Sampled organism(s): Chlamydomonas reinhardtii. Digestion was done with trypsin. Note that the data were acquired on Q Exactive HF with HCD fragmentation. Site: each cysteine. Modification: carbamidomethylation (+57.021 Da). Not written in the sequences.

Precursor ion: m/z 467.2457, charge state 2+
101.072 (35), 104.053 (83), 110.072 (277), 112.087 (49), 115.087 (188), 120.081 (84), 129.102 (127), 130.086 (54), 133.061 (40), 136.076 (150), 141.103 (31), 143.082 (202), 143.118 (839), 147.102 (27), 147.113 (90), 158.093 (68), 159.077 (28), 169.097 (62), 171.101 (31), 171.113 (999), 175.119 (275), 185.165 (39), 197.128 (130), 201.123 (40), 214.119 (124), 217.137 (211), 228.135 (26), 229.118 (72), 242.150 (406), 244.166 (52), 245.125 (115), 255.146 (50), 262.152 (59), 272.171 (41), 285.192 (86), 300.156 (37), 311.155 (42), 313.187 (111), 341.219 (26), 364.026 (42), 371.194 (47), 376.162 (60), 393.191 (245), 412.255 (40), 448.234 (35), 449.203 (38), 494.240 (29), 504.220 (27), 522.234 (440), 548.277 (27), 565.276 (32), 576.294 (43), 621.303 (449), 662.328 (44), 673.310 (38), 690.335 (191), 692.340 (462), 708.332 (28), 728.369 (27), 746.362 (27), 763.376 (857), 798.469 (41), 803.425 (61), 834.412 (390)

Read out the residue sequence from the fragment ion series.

Precursor: m/z 467.2457; charge: 2+; neutral mass: 932.477 Da.

y series, C-terminal end first, starting from the mass of water plus a proton (19.018):
y1 175.119: +156.101 = R
y2 262.152: +87.033 = S
y3 393.191: +131.039 = M
y4 522.234: +129.043 = E
y5 621.303: +99.069 = V
y6 692.340: +71.037 = A
y7 763.376: +71.036 = A
y8 834.412: +71.036 = A
The last y ion falls 99.07 short of MH+, which corresponds to V

b ions read from the N-terminal end; the starting point is a proton (1.007):
b2 171.113: +170.106 = maybe A + V, or G + L/I; order not shown
b3 242.150: +71.037 = A
b4 313.187: +71.037 = A
b5 412.255: +99.068 = V

Peptide match VAAAVEMSR; calc. mass 932.475 Da.

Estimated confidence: almost certain, 99%
Peak labels: 104.05: imm M, 112.09: imm R-17, 115.09: int(AA-28), 143.08: int(AA), 143.12: a2, 158.09: y1-17, 171.11: b2, 175.12: y1, 201.12: int(VE-28), 214.12: int(AAA), 229.12: int(VE), 242.15: b3, 245.13: y2-17, 262.15: y2, 285.19: a4, 300.16: int(AVE), 311.16: y5^2, 313.19: b4, 371.19: int(AAVE), 376.16: y3-17, 393.19: y3, 412.26: b5, 504.22: y4-18, 522.23: y4, 621.30: y5, 692.34: y6, 763.38: y7, 834.41: y8